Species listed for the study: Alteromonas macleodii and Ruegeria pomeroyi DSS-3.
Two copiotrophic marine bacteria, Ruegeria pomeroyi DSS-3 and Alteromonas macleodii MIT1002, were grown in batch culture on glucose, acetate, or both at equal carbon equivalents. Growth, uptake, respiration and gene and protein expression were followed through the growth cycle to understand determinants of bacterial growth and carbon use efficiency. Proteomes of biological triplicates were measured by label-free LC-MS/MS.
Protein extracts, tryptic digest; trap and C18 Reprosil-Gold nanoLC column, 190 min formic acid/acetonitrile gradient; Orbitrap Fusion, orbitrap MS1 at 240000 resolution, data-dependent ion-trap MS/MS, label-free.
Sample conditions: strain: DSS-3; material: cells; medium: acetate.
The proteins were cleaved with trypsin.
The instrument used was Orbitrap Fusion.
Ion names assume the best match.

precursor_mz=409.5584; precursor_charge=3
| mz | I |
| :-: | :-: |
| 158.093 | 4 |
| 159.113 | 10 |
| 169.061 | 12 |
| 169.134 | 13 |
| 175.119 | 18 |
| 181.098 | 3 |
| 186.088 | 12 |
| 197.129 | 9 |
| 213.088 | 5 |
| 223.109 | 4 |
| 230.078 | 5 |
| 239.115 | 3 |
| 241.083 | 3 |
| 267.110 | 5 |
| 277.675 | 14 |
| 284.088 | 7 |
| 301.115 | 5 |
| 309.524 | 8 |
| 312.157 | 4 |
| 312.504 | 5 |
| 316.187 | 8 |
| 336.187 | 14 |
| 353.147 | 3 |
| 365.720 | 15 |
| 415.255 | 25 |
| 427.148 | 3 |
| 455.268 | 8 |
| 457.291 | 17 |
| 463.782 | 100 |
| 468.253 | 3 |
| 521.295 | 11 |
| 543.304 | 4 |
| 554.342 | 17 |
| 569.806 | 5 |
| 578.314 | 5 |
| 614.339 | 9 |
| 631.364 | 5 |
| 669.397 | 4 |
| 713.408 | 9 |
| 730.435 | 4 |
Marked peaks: 175.12 (y1), 631.36 (y5), 316.19 (y5^2), 730.44 (y6), 365.72 (y6^2), 415.26 (y7^2), 463.78 (y8^2), 309.52 (y8^3), 521.30 (y9^2), 578.31 (y10^2), 186.09 (b2), 301.12 (b3), 543.30 (y4-17), 614.34 (y5-17), 713.41 (y6-17), 455.27 (y8-17^2), 569.81 (y10-17^2), 169.06 (b2-17), 284.09 (b3-17), 158.09 (a2), 169.13 (internal PV-28), 197.13 (internal PV), 213.09 (internal DP), 230.08 (internal ND), 312.16 (internal DPV)
Possible identities:
#1 ANDPVVAQTRR [near certain, 99%]
PTMs: none; Formula: C50H87N19O17; Calculated mass: 1225.6527 Da; Error: +0.5 ppm; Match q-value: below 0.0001; Source protein: PAN domain protein (SPO0133, Q5LWT4); Organism: Ruegeria pomeroyi; Observed mass: 1225.653 Da